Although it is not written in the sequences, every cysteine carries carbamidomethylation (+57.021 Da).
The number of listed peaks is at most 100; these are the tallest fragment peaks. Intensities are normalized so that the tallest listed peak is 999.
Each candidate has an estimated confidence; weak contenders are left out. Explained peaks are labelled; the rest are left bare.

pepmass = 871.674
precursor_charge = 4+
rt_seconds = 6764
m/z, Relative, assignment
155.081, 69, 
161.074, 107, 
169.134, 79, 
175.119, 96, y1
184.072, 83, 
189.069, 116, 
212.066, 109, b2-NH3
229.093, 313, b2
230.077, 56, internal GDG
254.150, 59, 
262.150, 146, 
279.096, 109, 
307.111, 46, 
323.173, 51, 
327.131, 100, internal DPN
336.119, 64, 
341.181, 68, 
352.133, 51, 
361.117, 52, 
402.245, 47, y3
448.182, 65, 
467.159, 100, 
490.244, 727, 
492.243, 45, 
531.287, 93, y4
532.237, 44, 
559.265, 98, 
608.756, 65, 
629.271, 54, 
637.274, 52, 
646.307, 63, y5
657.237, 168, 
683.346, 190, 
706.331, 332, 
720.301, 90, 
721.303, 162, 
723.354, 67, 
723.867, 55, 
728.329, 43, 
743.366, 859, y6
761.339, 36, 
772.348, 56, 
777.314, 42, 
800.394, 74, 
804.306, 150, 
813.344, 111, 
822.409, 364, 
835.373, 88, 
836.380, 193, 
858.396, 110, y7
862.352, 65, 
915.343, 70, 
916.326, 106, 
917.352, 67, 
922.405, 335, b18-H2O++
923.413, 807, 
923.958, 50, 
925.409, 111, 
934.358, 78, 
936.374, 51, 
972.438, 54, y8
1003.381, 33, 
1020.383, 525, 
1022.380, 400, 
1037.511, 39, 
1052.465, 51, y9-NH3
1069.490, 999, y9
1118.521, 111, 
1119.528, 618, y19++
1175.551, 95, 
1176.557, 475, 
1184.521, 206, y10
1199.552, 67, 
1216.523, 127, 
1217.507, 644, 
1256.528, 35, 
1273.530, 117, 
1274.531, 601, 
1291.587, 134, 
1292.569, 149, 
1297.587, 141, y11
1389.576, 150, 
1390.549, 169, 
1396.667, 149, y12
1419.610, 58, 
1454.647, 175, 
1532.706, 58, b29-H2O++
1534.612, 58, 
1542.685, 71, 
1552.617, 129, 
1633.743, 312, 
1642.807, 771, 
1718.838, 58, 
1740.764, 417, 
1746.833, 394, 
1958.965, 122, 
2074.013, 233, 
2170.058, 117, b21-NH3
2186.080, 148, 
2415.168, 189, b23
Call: NNITGPIAGHVGDGNFHCLIVLDPNDPDEVQR, probability 90%
Mods: only the fixed ones
Chemical formula: C149H231N45O50S
Matched intensity: 27%
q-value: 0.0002
Protein: Probable D-lactate dehydrogenase, mitochondrial (LOC113066792, A0A6P6ME30)
Position in protein: 392-423
Residues whose order the peaks leave open: I3-D13, G14-I20, V30-Q31

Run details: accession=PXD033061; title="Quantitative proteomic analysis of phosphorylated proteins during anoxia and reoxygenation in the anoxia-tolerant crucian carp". The analysed material came from Carassius carassius. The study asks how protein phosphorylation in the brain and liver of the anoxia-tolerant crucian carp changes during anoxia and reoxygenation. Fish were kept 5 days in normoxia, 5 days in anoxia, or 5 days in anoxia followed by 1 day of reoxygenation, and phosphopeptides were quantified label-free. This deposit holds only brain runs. Recorded for this sample: material: brain; extract: phosphopeptides (TiO2 enrichment). Proteins were cut into peptides with trypsin. The data come from Q Exactive.